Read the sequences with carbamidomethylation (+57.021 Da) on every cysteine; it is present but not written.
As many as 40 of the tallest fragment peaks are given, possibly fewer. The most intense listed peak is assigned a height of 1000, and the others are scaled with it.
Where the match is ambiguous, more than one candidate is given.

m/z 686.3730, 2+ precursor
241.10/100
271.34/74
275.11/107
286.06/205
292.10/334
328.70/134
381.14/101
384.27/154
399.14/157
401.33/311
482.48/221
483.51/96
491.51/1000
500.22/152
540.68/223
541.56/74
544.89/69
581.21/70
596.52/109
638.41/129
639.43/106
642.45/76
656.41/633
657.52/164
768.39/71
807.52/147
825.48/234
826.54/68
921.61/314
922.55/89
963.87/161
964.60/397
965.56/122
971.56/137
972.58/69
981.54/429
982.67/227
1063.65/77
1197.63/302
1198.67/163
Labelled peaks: y3 +PER 401.33, y5 +VR 656.41, y5²⁺ 328.70, y8 +PVE 981.54, y8²⁺ 491.51, y9²⁺ +V 540.68, b2 +YQ 292.10, b8 971.56, b10 +PE 1197.63, y5-H2O 638.41, y6-NH3 768.39, y8-H2O²⁺ 482.48, y9-NH3 1063.65, b2-NH3 275.11, y3-NH3 or y6-H2O²⁺ 384.27, y5+i 657.52, b8+i 972.58, y8+i 982.67, b10+i 1198.67
Assignment: YQVPVEVRPER (0.99)
Molecular formula: C61H98N18O18
Mass error: +0.6 ppm
Matched intensity: 63%
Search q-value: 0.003
Source protein: Small ribosomal subunit protein uS7 (rpsG, P21469)
Precursor neutral mass: 1370.731 Da
Stretches of unproven order: Y1-Q2, P4-E6, V7-R8, P9-E10

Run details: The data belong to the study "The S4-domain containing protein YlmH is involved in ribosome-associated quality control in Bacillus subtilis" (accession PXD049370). The biological source of the sample is Bacillus subtilis subsp. subtilis str. 168. Sample details: strain: 168; material: cells; medium: LB; extract: anti-FLAG affinity pull-down, in-gel tryptic digest. Peptides were generated by digestion with trypsin. Spectrometer: Q Exactive Plus. Fragment m/z values are accurate only to about 0.5.